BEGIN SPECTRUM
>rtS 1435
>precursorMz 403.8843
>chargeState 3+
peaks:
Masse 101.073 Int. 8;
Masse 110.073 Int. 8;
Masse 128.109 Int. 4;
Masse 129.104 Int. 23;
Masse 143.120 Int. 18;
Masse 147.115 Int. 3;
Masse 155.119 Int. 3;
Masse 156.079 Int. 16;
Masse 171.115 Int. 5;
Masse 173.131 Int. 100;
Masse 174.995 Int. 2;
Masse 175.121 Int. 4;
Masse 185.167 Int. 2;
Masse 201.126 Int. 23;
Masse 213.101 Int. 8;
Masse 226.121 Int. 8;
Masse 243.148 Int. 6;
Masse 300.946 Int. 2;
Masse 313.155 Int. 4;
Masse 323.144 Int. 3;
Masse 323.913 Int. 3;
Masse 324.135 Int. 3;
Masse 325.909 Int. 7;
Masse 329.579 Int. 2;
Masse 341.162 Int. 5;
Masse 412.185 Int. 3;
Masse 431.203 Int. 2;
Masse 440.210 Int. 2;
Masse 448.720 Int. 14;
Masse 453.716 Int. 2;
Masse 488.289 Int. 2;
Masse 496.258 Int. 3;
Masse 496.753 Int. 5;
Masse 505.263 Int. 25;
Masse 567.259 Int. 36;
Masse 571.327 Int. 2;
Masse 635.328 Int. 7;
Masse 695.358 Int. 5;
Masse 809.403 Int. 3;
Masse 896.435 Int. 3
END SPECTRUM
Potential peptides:
  TVLSNKPEQGH, confident
PTMs: none
Calculated mass: 1208.6149 Da
Matched intensity: 71%
Bonds covered: 8 of 10
Order not fixed by the main ion series: T1-V2, P7-E8
Peaks accounted for: 173.131 = a2, 567.259 = y5, 505.263 = y9^2, 201.126 = b2, 156.079 = y1, 448.720 = y8^2, 101.073 = imm(Q), 110.073 = imm(H), 213.101 = y2, 243.148 = internal-NK, 341.162 = y3, 496.753 = y9-NH3^2, 695.358 = y6, 496.258 = y9-H2O^2, 809.403 = y7, 896.435 = y8, 412.185 = internal-PEQG, 324.135 = y3-NH3, 440.210 = y8-NH3^2

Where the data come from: Conditions of this sample: material: bacterial cells; medium: meat simulation medium; time: exponential growth phase. Protease for the digest: trypsin. Fragmentation: HCD; instrument: Q Exactive HF-X.